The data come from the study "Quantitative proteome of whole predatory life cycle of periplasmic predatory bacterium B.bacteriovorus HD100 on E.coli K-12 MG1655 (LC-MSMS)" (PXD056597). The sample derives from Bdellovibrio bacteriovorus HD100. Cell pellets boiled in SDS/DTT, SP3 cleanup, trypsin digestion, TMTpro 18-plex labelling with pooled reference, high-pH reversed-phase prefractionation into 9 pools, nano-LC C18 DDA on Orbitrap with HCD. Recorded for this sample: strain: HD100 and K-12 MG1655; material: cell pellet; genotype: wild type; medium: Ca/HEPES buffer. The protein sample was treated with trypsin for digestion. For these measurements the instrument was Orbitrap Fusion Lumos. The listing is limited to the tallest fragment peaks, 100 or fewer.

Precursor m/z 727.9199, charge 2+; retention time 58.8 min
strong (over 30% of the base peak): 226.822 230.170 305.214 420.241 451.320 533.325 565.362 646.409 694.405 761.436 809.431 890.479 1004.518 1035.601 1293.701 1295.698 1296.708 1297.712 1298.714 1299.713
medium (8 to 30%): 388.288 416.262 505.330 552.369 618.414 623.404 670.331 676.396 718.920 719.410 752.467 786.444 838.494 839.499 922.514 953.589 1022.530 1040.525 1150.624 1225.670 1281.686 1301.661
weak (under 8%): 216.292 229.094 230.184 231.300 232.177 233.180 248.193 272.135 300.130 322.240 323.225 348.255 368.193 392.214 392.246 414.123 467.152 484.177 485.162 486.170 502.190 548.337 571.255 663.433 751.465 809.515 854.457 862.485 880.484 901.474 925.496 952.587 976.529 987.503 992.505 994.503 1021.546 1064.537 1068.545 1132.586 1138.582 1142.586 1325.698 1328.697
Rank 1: (tmtpro)-DLLDENK(tmtpro)
Match probability: 99%
Lower-ranked matches: none close
Mods: a TMTpro tag on the N-terminus and a TMTpro tag on K7 | Elemental formula: C51[13C]14H109N11[15N]4O21 | Calculated monoisotopic mass: 1453.8274 Da | Matched intensity: 42% | Order not fixed by the main ion series: none
Marked peaks:
  451.320 y1
  565.362 y2
  694.405 y3
  809.431 y4
  922.514 y5
  1035.601 y6
  420.241 b1
  533.325 b2
  646.409 b3
  761.436 b4
  890.479 b5
  1004.518 b6
  548.337 y2-NH3
  676.396 y3-H2O
  987.503 b6-NH3
  392.246 a1
  505.330 a2
  618.414 a3
  862.485 a5
  976.529 a6
  718.920 precursor-H2O++
  719.410 precursor-NH3++
  305.214 cleaved tag
Looks chimeric with: (tmtpro)-SYDIAADIQR, 2+, precursor 728.39. Ions: y3 416.262, y7 786.444, b5 854.457, y8 901.474, b6 925.496, b7 1040.525, y9 1064.537